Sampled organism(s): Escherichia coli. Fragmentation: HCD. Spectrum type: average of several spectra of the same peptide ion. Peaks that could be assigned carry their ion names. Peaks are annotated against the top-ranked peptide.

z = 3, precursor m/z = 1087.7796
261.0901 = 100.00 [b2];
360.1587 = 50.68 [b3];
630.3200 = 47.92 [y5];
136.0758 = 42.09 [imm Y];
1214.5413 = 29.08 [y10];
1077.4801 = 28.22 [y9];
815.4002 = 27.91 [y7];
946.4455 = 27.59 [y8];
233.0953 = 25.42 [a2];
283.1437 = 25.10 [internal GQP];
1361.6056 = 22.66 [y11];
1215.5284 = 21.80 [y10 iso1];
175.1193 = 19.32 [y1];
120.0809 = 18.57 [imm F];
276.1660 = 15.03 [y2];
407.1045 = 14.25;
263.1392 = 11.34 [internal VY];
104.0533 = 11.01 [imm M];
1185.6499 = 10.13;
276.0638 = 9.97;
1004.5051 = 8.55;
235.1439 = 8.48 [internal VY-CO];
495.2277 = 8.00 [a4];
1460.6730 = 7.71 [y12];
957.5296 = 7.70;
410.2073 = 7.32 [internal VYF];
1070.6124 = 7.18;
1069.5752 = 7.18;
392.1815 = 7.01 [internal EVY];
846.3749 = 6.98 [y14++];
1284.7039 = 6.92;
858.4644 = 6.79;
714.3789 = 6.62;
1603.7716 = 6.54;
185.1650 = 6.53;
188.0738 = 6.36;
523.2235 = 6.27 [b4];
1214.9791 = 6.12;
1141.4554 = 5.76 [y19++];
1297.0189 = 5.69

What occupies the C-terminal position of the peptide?
Arginine, symbol R.

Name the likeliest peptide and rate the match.
MEVYFYFNMDDDAC[Carbamidomethyl]VFHMMGQPQETR
Match confidence: firm

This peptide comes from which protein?
4-deoxy-L-threo-5-hexosulose-uronate ketol-isomerase (kduI, Q46938), residues 202 to 227.

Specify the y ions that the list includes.
y1, y2, y5, y7, y8, y9, y10, y11, y12, y14 and y19.